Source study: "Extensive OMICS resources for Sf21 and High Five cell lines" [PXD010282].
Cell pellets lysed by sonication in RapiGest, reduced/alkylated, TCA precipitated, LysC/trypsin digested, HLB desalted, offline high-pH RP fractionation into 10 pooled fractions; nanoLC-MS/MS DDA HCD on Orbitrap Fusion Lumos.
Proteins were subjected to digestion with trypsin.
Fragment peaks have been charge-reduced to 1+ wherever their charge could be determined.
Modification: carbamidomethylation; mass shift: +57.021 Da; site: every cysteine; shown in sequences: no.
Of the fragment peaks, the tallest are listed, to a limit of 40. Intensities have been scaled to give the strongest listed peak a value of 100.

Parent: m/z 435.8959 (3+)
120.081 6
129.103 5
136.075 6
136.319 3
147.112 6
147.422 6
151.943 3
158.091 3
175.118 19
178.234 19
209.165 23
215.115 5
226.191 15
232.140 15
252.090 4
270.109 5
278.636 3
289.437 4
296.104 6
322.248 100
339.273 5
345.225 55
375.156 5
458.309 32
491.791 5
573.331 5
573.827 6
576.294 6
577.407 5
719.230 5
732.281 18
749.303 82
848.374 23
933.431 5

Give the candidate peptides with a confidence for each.
CYRPGDVILGR [high]

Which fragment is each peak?
* 136.075 = immonium Y
* 158.091 = y1-NH3
* 175.118 = y1
* 215.115 = y2-NH3
* 232.140 = y2
* 270.109 = PGD internal
* 296.104 = a2
* 345.225 = y3
* 375.156 = b6++
* 458.309 = y4
* 491.791 = y9++
* 573.331 = y10++
* 732.281 = b6-NH3
* 749.303 = b6
* 848.374 = b7

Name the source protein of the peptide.
Exosome complex component CSL4 (LOC113495446, A0A7E5VNQ6, Trichoplusia ni), residues 127 to 137.

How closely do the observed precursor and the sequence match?
Calculated m/z 435.8959 implies an error of -0.1 ppm.

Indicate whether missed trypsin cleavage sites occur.
No site was missed.

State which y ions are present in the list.
y1, y2, y3, y4, y9 and y10.